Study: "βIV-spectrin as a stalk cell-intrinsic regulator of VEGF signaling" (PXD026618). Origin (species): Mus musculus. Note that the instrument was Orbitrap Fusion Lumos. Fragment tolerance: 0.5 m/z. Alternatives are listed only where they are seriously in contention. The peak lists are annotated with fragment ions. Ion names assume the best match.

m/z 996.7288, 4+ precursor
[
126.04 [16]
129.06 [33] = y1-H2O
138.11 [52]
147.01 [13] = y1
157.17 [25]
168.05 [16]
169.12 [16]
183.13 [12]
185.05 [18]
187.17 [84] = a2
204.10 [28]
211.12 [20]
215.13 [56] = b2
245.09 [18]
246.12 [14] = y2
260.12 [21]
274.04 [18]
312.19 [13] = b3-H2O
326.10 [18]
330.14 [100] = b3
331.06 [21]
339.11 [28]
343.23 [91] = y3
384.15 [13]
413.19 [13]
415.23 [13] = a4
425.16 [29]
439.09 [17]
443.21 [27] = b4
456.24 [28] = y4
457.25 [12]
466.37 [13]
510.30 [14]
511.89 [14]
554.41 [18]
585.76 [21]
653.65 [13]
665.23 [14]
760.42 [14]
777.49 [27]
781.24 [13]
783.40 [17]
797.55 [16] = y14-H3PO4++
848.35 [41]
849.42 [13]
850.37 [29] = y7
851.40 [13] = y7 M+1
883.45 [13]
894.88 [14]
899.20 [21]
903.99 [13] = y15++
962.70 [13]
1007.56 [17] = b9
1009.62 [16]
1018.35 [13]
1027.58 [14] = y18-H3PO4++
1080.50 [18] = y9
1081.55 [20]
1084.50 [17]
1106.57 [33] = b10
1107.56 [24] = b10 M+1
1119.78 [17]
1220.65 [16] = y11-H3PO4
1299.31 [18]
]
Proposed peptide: TLDLPLKPEVLASDGVALESEDEEDS[+79.9663]ATEHQELPVK - moderate, 80%; else TLDLPLKPEVLASDGVALESEDEEDSAT[+79.9663]EHQELPVK - very weak, 15%; else TLDLPLKPEVLASDGVALES[+79.9663]EDEEDSATEHQELPVK - very weak, 5%
These differ only in where the modification sits.
From protein: Testis-expressed protein 2 (Tex2, Q6ZPJ0)
Protein positions: 437-472